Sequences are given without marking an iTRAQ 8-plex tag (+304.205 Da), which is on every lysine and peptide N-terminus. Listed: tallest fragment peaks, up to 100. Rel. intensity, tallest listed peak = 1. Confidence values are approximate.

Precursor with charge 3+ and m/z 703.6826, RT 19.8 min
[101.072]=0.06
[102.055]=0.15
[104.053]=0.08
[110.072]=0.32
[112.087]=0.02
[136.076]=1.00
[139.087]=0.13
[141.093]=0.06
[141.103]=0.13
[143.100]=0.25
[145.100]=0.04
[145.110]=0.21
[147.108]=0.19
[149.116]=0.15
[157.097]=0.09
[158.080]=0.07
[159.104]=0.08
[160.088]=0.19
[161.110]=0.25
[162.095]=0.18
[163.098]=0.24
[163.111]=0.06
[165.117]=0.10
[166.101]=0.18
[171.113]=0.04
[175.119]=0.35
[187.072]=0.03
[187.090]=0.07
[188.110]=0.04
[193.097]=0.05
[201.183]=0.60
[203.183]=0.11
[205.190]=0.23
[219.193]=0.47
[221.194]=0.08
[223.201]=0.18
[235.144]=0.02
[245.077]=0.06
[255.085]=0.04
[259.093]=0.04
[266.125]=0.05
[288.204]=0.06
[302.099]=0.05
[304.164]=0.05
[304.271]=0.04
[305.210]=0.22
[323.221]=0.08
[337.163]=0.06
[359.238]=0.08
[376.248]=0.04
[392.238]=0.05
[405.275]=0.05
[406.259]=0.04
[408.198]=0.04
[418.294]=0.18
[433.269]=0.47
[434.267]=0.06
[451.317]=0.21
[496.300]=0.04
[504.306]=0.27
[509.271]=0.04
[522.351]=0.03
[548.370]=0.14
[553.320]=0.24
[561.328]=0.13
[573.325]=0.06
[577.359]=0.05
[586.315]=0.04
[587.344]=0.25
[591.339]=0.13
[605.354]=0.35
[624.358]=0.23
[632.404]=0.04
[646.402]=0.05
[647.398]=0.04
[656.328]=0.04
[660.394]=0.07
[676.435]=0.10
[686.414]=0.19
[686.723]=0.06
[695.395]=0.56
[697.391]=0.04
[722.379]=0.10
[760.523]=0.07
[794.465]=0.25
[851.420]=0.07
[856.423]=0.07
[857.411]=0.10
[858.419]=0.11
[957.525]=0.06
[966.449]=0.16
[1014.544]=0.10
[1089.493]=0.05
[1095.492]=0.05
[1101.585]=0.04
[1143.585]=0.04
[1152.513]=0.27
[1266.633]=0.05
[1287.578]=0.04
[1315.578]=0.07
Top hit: QASMEDEGYVAAGHALR 99%
Molecular formula: C82[13C]7H141N26[15N]O30S
Theoretical neutral mass: 2108.0264 Da
Intensity explained: 43%
Bond coverage: 16 of 16
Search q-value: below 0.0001
From protein: Extracellular leucine rich repeat and fibronectin type III domain containing 1 (A0A3Q1GX93)
Organism: Acanthochromis polyacanthus
Assignments: 175.119 [y(1)], 288.204 [y(2)], 359.238 [y(3)], 496.300 [y(4)], 553.320 [y(5)], 624.358 [y(6)], 695.395 [y(7)], 794.465 [y(8)], 957.525 [y(9)], 1014.544 [y(10)], 1143.585 [y(11)], 433.269 [b(1)], 504.306 [b(2)], 591.339 [b(3)], 722.379 [b(4)], 851.420 [b(5)], 966.449 [b(6)], 1095.492 [b(7)], 1152.513 [b(8)], 1315.578 [b(9)], 573.325 [b(3)-H2O], 405.275 [a(1)], 1287.578 [a(9)], 266.125 [AGH internal], 302.099 [DEG internal], 337.163 [AAGH internal], 101.072 [imm Q], 102.055 [imm E], 104.053 [imm M], 110.072 [imm H], 112.087 [imm R-NH3], 136.076 [imm Y], 305.210 [cleaved tag]

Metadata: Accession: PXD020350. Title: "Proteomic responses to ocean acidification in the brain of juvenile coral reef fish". Sample source (organism): Acanthochromis polyacanthus. Recorded for this sample: material: whole brain; time: juvenile, 5 weeks old; extract: protein, tryptic peptides, SCX fractionated; mixed channels: control and elevated CO2 (short-term, long-term, inter-generational) for sensitive and tolerant parental phenotypes. Cleavage enzyme: trypsin. The mass spectrometer was Q Exactive HF.